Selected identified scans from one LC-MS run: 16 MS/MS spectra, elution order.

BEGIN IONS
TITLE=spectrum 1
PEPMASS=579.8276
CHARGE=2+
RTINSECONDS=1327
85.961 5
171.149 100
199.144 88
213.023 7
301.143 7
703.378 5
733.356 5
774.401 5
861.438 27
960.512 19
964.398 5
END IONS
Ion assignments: y_6 (703.38) | y_7 (774.40) | y_8 (861.44) | y_9 (960.51) | b_2 (199.14) | a_2 (171.15)
Proposed sequence: VVVSAGDRVEK (probable)
Elemental formula: C49H87N15O17 | Calculated mass: 1157.6404 Da | Share of listed intensity explained: 89% | Neutral mass: 1157.641 Da

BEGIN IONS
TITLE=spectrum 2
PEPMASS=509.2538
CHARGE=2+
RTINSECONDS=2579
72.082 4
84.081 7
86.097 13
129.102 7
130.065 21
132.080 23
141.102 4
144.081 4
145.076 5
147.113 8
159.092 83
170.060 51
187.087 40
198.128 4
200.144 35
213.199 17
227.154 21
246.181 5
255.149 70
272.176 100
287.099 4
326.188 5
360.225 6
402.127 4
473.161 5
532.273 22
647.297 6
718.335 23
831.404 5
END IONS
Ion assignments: y_1 (147.11) | y_2 (246.18) | y_3 (360.23) | y_5 (532.27) | y_6 (647.30) | y_7 (718.34) | y_1-H2O (129.10) | a_2 (272.18) | internal GDN (287.10) | internal DGDN (402.13) | imm V (72.08) | imm K-NH3 (84.08) | imm L/I (86.10) | imm W (159.09)
Proposed sequence: WIADGDNVK (secure)
Elemental formula: C45H68N12O15 | Calculated mass: 1016.4927 Da | Share of listed intensity explained: 48% | Neutral mass: 1016.493 Da

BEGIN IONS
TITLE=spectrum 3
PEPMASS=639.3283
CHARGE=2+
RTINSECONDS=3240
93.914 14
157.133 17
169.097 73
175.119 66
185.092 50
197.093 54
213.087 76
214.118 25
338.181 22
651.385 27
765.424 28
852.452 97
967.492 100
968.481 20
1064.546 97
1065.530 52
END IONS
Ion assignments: y_1 (175.12) | y_2 (338.18) | y_5 (651.39) | y_6 (765.42) | y_7 (852.45) | y_8 (967.49) | y_9 (1064.55) | b_2 (214.12) | b_2-NH3 (197.09) | internal PD-CO (185.09) | internal PD (213.09)
Proposed sequence: VNPDSNSLLYR (secure)
Elemental formula: C55H88N16O19 | Calculated mass: 1276.6412 Da | Share of listed intensity explained: 78% | Neutral mass: 1276.642 Da

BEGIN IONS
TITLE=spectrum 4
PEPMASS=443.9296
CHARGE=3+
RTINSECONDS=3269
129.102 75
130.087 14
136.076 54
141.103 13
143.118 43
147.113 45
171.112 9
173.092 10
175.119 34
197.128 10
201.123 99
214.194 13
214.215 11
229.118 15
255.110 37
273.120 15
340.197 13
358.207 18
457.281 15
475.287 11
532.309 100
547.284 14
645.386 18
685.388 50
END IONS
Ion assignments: y_1 (147.11) | y_5 (475.29) | y_6 (532.31) | b_5 (457.28) | b_7 (685.39) | y_1-H2O (129.10) | y_1-NH3 (130.09) | y_4-NH3 2+ (201.12) | internal AV-CO (143.12) | internal AV (171.11) | internal TA (173.09) | internal ID (229.12) | internal GGTG (273.12)
Proposed sequence: KTAVGIDIGGTGIK (probable)
Elemental formula: C58H104N16O19 | Calculated mass: 1328.7664 Da | Share of listed intensity explained: 68% | Neutral mass: 1328.767 Da

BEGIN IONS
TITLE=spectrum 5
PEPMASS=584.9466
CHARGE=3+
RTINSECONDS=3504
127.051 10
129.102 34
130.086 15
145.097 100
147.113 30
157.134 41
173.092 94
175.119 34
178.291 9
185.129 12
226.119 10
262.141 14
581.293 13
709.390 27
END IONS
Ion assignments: y_1 (147.11) | y_2 (262.14) | y_5 (581.29) | y_6 (709.39) | b_2 (173.09) | y_1-H2O (129.10) | y_1-NH3 (130.09) | a_2 (145.10) | internal AL-CO (157.13) | internal AL (185.13)
Proposed sequence: TALAGDDDDAVKTAFDK (probable)
Elemental formula: C74H117N19O30 | Calculated mass: 1751.8214 Da | Share of listed intensity explained: 86% | Neutral mass: 1751.818 Da

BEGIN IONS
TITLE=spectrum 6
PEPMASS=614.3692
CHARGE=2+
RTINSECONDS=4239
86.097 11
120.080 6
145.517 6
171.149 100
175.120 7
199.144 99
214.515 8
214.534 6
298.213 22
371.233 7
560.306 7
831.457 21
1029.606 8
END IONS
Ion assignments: y_5 (560.31) | y_8 (831.46) | b_2 (199.14) | b_3 (298.21) | a_2 (171.15) | imm L/I (86.10)
Proposed sequence: VVVVTAVDNLAK (probable)
Elemental formula: C55H98N14O17 | Calculated mass: 1226.7234 Da | Share of listed intensity explained: 84% | Neutral mass: 1226.724 Da

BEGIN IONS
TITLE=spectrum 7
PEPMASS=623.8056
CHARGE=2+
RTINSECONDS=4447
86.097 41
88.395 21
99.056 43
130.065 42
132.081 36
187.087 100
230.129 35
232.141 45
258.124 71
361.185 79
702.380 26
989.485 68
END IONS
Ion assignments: y_2 (232.14) | y_3 (361.19) | y_6 (702.38) | y_9 (989.49) | b_2 (258.12) | a_2 (230.13) | imm L/I (86.10)
Proposed sequence: AWTGELLDEGR (probable)
Elemental formula: C54H83N15O19 | Calculated mass: 1245.5990 Da | Share of listed intensity explained: 60% | Neutral mass: 1245.597 Da

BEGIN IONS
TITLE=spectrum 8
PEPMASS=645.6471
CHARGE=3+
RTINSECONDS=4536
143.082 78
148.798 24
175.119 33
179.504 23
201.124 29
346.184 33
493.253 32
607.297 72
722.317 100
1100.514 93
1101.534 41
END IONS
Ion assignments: y_1 (175.12) | y_3 (346.18) | y_4 (493.25) | y_5 (607.30) | y_6 (722.32) | b_2 (143.08) | b_10 (1100.51)
Proposed sequence: AAEIRLDTDDIDNFGNR (probable)
Elemental formula: C80H127N25O31 | Calculated mass: 1933.9130 Da | Share of listed intensity explained: 79% | Neutral mass: 1933.919 Da

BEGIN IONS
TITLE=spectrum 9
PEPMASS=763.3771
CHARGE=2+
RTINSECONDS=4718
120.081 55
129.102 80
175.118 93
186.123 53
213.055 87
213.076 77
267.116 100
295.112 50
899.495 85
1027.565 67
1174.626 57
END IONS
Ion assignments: y_1 (175.12) | y_9 (899.50) | y_10 (1027.57) | y_11 (1174.63) | b_2 (295.11) | a_2 (267.12) | imm F (120.08)
Proposed sequence: M[Oxidation]FGFQAEGSAPLVR (probable)
Elemental formula: C68H104N18O20S | Calculated mass: 1524.7395 Da | Share of listed intensity explained: 63% | Neutral mass: 1524.740 Da

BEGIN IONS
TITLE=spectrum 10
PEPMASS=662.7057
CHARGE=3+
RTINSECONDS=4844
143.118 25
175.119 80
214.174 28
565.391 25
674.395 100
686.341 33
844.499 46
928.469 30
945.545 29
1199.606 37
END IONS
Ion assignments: y_1 (175.12) | y_7 (674.40) | y_9 (844.50) | y_10 (945.55) | b_6 (686.34) | b_8 (928.47) | b_11 (1199.61)
Proposed sequence: SRVDEVIELTGIGSVAGKR (probable)
Elemental formula: C84H148N26O29 | Calculated mass: 1985.0906 Da | Share of listed intensity explained: 82% | Neutral mass: 1985.095 Da

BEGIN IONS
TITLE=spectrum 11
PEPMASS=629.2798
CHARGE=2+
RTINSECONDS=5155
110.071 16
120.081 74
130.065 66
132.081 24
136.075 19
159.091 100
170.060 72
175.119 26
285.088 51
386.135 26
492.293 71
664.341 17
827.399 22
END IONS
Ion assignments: y_1 (175.12) | y_4 (492.29) | y_6 (664.34) | y_7 (827.40) | imm F (120.08) | imm Y (136.08) | imm W (159.09)
Proposed sequence: WDEYGDGLFR (probable)
Elemental formula: C58H76N14O18 | Calculated mass: 1256.5462 Da | Share of listed intensity explained: 56% | Neutral mass: 1256.545 Da

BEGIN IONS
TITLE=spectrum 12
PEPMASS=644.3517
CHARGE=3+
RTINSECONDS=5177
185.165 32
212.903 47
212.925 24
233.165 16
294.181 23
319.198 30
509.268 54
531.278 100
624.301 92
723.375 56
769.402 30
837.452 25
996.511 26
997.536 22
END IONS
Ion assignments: y_2 (294.18) | y_5 (509.27) | y_6 (624.30) | y_7 (723.38) | b_8 (769.40) | b_11 (996.51) | a_2 (233.17)
Proposed sequence: FLGGHGTVIGGVIVDGGTFK (probable)
Elemental formula: C89H139N23O25 | Calculated mass: 1930.0312 Da | Share of listed intensity explained: 52% | Neutral mass: 1930.033 Da

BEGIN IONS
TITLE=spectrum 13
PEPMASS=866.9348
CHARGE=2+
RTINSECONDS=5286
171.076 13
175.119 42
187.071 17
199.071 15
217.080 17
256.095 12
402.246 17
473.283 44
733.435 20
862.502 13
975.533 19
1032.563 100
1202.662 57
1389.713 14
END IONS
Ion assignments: y_1 (175.12) | y_3 (402.25) | y_4 (473.28) | y_6 (733.44) | y_8 (975.53) | y_9 (1032.56) | y_11 (1202.66) | internal EG (187.07) | internal SE-H2O (199.07) | internal SE (217.08)
Proposed sequence: GASEGEGLGNQFLANIR (probable)
Elemental formula: C73H117N23O26 | Calculated mass: 1731.8540 Da | Share of listed intensity explained: 87% | Neutral mass: 1731.855 Da

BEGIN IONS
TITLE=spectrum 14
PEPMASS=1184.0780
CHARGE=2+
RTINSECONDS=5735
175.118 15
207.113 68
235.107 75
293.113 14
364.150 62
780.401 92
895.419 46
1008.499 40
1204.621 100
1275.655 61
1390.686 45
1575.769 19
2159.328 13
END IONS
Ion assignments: y_1 (175.12) | y_7 (780.40) | y_8 (895.42) | y_9 (1008.50) | y_11 (1204.62) | y_12 (1275.66) | y_13 (1390.69) | y_15 (1575.77) | b_2 (235.11) | b_3 (364.15) | a_2 (207.11) | internal YE (293.11)
Proposed sequence: AYELSLDGQDAPVIDGYTGVQR (probable)
Elemental formula: C103H159N27O37 | Calculated mass: 2366.1390 Da | Share of listed intensity explained: 98% | Neutral mass: 2366.141 Da

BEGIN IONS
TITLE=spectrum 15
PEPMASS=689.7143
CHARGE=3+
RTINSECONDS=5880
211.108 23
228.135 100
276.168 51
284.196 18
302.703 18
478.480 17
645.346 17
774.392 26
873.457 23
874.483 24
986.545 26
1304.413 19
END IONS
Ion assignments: y_5 (645.35) | y_6 (774.39) | y_7 (873.46) | y_8 (986.55) | b_2 (228.14) | b_2-NH3 (211.11) | internal IAV (284.20)
Proposed sequence: VQIAVLEDNVLVEHYVAR (probable)
Elemental formula: C93H151N25O28 | Calculated mass: 2066.1160 Da | Share of listed intensity explained: 64% | Neutral mass: 2066.121 Da

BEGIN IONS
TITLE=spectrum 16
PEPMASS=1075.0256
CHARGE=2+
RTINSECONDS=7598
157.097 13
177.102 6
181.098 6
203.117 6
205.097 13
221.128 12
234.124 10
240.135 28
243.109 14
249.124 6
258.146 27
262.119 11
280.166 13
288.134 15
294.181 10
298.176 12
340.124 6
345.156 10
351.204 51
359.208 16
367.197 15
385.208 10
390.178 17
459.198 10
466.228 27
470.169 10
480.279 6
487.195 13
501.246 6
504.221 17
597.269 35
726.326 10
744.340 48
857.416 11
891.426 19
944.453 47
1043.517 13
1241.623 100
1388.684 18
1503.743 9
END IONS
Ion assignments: y_2 (294.18) | y_3 (351.20) | y_4 (466.23) | y_5 (597.27) | y_6 (744.34) | y_7 (857.42) | y_8 (944.45) | y_9 (1043.52) | y_11 (1241.62) | y_12 (1388.68) | b_2 (157.10) | b_3 (258.15) | y_6-H2O (726.33) | b_3-H2O (240.14) | b_6-H2O (501.25) | internal FG-CO (177.10) | internal FG (205.10) | internal TF-CO (221.13) | internal NF-CO (234.12) | internal QN (243.11) | internal TF (249.12) | internal NF (262.12) | internal PTV-H2O (280.17) | internal PTV (298.18) | internal PTVS (385.21) | internal QNF (390.18)
Proposed sequence: VGTFGGQNFPTVSIFMDGFK (secure)
Elemental formula: C100H145N23O28S | Calculated mass: 2148.0350 Da | Share of listed intensity explained: 78% | Neutral mass: 2148.037 Da

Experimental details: The origin of the sample is Microbacterium sp. LEw-1055. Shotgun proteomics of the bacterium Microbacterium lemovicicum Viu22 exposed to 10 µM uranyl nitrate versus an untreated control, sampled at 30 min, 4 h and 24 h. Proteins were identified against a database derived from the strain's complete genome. Recorded for this sample: strain: Viu22. Digestion: trypsin. Note that the instrument was Q Exactive HF.